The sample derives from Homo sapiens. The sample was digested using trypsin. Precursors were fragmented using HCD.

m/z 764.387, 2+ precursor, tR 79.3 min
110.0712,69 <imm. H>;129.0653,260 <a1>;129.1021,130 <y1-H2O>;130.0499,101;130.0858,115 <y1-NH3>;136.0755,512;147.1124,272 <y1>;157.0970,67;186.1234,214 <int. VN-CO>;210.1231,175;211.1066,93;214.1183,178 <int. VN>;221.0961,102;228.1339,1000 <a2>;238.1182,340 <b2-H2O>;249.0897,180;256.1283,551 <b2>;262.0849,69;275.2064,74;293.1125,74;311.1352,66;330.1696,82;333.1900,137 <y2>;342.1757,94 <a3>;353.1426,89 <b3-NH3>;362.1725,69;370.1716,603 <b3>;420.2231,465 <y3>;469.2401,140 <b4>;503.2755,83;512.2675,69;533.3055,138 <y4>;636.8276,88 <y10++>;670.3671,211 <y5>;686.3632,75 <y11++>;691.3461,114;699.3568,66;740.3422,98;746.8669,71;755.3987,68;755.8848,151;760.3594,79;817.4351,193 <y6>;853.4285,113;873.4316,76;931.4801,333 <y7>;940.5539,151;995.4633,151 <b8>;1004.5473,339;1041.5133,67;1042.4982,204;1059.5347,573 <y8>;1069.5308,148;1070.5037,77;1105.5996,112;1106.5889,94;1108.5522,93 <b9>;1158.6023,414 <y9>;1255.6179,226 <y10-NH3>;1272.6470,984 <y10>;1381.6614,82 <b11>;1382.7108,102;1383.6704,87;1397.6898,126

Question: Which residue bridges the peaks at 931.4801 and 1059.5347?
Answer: Gap of 128.0546 observed, consistent with residue mass 128.0586 for glutamine (Q).

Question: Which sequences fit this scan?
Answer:
- [Acetyl]-NVNVQNFHISWK (99%)

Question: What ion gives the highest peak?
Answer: The signal at m/z 228.1339 is annotated a2: the first 2 residues (NV), charge 1+, minus CO.

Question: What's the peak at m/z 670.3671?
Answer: Peak m/z 670.3671 -> y5: the last 5 residues (HISWK), charge 1+.

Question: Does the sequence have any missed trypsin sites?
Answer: None.